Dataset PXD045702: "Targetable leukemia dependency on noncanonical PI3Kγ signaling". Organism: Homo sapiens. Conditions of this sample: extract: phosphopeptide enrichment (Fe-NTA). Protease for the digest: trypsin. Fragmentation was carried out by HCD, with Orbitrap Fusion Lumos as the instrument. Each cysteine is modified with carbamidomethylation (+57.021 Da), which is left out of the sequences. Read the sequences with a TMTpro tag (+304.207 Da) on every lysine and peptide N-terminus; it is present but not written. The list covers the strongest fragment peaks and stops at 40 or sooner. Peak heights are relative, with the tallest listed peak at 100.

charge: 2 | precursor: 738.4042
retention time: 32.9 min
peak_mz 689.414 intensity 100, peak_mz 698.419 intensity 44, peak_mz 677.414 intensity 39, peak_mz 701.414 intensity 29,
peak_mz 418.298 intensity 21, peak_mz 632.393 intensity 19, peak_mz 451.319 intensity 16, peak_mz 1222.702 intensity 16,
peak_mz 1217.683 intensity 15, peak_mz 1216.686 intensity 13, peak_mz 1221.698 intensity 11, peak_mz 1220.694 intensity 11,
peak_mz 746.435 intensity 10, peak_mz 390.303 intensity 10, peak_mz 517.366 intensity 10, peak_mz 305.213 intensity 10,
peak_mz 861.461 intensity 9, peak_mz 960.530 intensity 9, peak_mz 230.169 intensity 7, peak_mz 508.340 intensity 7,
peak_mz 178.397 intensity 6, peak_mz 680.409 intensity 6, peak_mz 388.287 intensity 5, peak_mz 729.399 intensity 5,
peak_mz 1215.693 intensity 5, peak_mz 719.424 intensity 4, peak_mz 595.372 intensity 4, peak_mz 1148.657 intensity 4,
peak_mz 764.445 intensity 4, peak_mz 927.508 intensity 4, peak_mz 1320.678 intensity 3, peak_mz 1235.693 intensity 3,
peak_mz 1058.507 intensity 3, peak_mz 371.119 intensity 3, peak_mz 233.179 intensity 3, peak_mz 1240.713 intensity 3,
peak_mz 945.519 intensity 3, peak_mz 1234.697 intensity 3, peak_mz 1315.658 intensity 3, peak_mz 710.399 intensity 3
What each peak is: y1 (451.319), y3 (677.414), y6 (1058.507), b1 (418.298), b2 (517.366), b3 (632.393), y4-H3PO4 (746.435), y5-H3PO4 (861.461), y6-H3PO4 (960.530), b4-H3PO4 (701.414), b6-H3PO4 (927.508), a1 (390.303), p-H3PO4++ (689.414), p-H2O++ (729.399), whole tag (305.213)
Interpretation: IVDS(ph)PEK
Confidence: 99%
Close rivals: -
Modified residues: phosphorylation on S4
Chemical formula: C50[13C]14H109N10[15N]4O22P
Theoretical neutral mass: 1474.7930 Da
Precursor mass error: +0.6 ppm
Matched intensity: 61%
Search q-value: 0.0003
Neutral mass: 1474.794 Da